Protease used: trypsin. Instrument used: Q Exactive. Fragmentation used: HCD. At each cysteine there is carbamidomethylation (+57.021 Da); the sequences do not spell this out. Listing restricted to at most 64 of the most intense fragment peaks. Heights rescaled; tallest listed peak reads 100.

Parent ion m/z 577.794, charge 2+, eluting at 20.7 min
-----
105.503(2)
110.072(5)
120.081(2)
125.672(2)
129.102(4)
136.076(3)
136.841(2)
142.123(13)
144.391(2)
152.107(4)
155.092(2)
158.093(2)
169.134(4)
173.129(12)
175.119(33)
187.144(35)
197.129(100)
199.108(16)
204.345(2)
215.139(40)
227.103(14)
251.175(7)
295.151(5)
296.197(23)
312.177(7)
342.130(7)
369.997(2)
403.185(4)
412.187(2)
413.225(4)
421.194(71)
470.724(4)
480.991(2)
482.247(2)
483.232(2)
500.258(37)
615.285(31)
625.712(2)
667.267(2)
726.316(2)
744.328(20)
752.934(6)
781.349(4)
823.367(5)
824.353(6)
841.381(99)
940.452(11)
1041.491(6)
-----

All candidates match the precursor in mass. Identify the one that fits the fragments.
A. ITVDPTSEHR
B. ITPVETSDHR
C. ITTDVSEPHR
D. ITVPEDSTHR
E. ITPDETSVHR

Which one? D, ITVPEDSTHR. Match counts for b and y ions: 8 for A, 8 for B, 6 for C, 12 for D and 7 for E.

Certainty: 99%
Ions assigned:
175.119 y1
312.177 y2
413.225 y3
500.258 y4
615.285 y5
744.328 y6
841.381 y7
421.194 y7^2
940.452 y8
470.724 y8^2
1041.491 y9
215.139 b2
158.093 y1-NH3
295.151 y2-NH3
482.247 y4-H2O
483.232 y4-NH3
726.316 y6-H2O
823.367 y7-H2O
824.353 y7-NH3
412.187 y7-H2O^2
197.129 b2-H2O
296.197 b3-H2O
187.144 a2
199.108 PE-CO internal
227.103 PE internal
342.130 PED internal
667.267 PEDSTH internal
110.072 immonium H